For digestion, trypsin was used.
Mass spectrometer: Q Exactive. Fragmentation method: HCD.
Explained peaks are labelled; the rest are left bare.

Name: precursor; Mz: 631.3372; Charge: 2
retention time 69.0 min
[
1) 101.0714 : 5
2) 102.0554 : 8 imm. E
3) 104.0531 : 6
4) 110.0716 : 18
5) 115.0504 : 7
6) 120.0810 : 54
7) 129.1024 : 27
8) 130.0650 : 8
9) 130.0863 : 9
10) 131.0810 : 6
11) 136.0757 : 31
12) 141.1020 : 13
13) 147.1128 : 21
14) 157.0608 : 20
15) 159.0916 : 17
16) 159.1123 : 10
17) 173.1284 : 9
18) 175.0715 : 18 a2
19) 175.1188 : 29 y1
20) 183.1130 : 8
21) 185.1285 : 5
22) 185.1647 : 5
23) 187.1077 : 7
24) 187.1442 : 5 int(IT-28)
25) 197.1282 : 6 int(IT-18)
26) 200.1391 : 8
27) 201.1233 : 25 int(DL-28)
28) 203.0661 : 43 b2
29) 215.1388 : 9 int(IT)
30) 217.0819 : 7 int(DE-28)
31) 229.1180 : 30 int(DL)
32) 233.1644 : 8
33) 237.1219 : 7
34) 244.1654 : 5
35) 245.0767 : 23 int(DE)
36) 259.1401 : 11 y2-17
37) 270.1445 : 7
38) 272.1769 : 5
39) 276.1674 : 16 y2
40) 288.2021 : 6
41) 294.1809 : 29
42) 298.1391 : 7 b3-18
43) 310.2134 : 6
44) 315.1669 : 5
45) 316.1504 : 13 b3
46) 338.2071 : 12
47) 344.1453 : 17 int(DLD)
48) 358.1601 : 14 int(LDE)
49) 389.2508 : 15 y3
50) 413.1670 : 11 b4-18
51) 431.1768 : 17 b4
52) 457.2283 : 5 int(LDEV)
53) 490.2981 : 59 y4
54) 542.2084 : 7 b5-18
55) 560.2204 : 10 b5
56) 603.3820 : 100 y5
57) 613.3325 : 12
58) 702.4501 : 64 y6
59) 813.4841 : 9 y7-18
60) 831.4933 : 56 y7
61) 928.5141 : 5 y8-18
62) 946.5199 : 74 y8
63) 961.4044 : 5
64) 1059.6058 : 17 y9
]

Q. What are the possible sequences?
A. SDLDEVITLTR
Confidence in the match: 0.99